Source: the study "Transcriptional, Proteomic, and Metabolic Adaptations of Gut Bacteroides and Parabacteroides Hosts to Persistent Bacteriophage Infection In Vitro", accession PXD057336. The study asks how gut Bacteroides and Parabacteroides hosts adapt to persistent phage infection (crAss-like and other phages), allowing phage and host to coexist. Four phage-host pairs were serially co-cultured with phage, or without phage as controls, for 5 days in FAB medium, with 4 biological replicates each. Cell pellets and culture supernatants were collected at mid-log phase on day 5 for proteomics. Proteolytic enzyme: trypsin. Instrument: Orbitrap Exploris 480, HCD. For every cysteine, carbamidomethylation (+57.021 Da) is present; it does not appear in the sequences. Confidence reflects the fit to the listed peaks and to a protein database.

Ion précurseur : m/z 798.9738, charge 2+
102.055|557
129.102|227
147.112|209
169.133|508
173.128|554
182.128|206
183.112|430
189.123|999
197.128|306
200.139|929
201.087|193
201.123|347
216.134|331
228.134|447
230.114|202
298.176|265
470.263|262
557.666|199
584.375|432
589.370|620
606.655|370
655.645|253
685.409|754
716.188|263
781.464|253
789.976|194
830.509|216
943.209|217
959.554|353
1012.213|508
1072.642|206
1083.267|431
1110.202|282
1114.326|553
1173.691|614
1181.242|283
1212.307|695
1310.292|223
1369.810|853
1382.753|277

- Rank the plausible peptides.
  QVPVTLEQIPVFVK, 95%

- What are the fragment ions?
  imm E: 102.055
y1-H2O: 129.102
y1: 147.112
a2: 200.139
b2: 228.134
internal-PVT: 298.176
y5: 589.370
y12²⁺: 685.409
precursor-H2O²⁺: 789.976
y7: 830.509
y8: 959.554
y9: 1072.642
y10: 1173.691
y12: 1369.810

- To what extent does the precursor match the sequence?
  The deviation from the calculated m/z of 798.9716 is +2.7 ppm.

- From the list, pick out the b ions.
  b2.

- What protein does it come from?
  DUF5110 domain-containing protein (DWX27_11945, A0AAQ0LM77, Bacteroides intestinalis), residues 744 to 757.

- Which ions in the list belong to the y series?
  y1, y5, y7, y8, y9, y10 and y12.